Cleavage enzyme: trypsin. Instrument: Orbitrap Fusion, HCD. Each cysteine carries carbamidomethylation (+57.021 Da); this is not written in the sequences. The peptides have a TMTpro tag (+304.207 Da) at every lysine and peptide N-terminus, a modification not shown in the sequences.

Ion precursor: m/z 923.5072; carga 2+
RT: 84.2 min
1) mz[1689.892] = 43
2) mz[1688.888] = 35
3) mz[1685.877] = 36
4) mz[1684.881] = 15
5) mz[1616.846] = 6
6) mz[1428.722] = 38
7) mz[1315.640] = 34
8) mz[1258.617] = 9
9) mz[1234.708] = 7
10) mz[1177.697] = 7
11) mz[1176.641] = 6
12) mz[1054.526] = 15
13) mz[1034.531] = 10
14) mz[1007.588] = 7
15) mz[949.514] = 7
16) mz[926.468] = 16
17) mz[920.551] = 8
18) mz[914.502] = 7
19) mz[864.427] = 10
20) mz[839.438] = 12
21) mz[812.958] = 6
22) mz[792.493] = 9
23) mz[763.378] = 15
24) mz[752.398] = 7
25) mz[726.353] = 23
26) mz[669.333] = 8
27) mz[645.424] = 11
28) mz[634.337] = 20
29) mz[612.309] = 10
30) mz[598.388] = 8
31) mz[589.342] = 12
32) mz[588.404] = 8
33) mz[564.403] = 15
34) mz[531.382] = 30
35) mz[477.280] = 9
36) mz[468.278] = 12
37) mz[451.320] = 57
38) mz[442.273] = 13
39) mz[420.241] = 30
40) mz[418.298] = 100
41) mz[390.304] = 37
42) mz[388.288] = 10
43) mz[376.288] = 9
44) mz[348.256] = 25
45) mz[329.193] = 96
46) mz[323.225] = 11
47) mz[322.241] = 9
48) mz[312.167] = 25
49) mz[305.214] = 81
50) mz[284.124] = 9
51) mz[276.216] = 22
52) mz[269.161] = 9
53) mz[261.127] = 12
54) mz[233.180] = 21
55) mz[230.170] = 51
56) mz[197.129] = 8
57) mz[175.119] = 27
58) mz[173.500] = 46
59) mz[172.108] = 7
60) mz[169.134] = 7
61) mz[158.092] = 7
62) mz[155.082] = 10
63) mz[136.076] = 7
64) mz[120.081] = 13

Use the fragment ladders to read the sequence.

The precursor has m/z 923.5072 and charge 2+, which gives a neutral mass of 1845.000 Da.

y ladder (C-terminus first), start = water + proton (19.018):
y1 175.119: +156.101 = R
y3 329.193: +154.074 = a gap that fits G + P (order open)
y? 612.309: +283.116 = a gap that fits P + W (order open)
y? 669.333: +57.024 = G
y? 726.353: +57.020 = G
y? 839.438: +113.085 = L/I
y? 926.468: +87.030 = S
y? 1054.526: +128.058 = Q
y? 1258.617: +204.091 = a gap that fits F + G (order open)
y? 1315.640: +57.023 = G
y? 1428.722: +113.082 = L/I
MH+ minus the last y ion: 417.29 = L/I with the terminal +304.21

We read the b series from the N-terminus, starting from a proton (1.007):
b1 418.298: +417.291 = L/I with the terminal +304.21
b2 531.382: +113.084 = L/I
b3 588.404: +57.022 = G
b4 645.424: +57.020 = G
b5 792.493: +147.069 = F
b6 920.551: +128.058 = Q
b7 1007.588: +87.037 = S
b9 1177.697: +170.109 = a gap that fits A + V, or G + L/I (order open)
b10 1234.708: +57.011 = G

Sequence with mass gaps: LLGGFQSLGG<gap 283.116><gap 154.074>R. L = Leu or Ile.

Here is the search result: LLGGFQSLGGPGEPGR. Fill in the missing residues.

PGE accounts for the 283.116 gap (calc. 283.117).
PG accounts for the 154.074 gap (calc. 154.074).
Its calculated mass is 1845.007 Da, and the precursor gives 1845.000.

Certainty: very high, 99%
Peak identities:
418.30 b_1
329.19 y_3
305.21 intact tag
1428.72 y_15
390.30 a_1
1315.64 y_14
531.38 b_2
175.12 y_1
312.17 y_3-NH3
726.35 y_8
926.47 y_10
1054.53 y_11
120.08 immonium F
839.44 y_9
645.42 b_4
612.31 y_6
155.08 int(GP)
792.49 b_5
284.12 int(PGE)
1258.62 y_13
920.55 b_6
669.33 y_7
588.40 b_3
158.09 y_1-NH3
1007.59 b_7
914.50 p-H2O^2+
1234.71 b_10
1177.70 b_9